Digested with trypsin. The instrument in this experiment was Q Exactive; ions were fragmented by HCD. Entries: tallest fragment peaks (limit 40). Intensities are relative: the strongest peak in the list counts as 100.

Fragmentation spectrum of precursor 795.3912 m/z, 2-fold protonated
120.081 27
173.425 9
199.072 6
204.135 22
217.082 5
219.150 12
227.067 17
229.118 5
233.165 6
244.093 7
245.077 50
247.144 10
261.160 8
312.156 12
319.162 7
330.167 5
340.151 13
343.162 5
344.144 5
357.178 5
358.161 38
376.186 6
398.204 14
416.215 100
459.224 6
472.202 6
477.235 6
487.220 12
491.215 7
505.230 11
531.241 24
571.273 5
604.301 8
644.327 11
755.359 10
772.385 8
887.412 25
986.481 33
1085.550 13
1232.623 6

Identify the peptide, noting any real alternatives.
EDIFVVDQLDPDGK 0.99

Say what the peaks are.
* 204.135 = y2
* 319.162 = y3
* 416.215 = y4
* 531.241 = y5
* 644.327 = y6
* 772.385 = y7
* 887.412 = y8
* 986.481 = y9
* 1085.550 = y10
* 1232.623 = y11
* 245.077 = b2
* 358.161 = b3
* 505.230 = b4
* 604.301 = b5
* 398.204 = y4-H2O
* 755.359 = y7-NH3
* 227.067 = b2-H2O
* 340.151 = b3-H2O
* 487.220 = b4-H2O
* 217.082 = a2
* 330.167 = a3
* 477.235 = a4
* 219.150 = internal FV-CO
* 229.118 = internal DI
* 233.165 = internal IF-CO
* 244.093 = internal DQ
* 247.144 = internal FV
* 261.160 = internal IF
* 343.162 = internal VDQ
* 357.178 = internal DQL
* 376.186 = internal DIF
* 472.202 = internal DQLD
* 120.081 = F immonium

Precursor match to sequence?
Against the calculated m/z of 795.3883, the error is +3.6 ppm.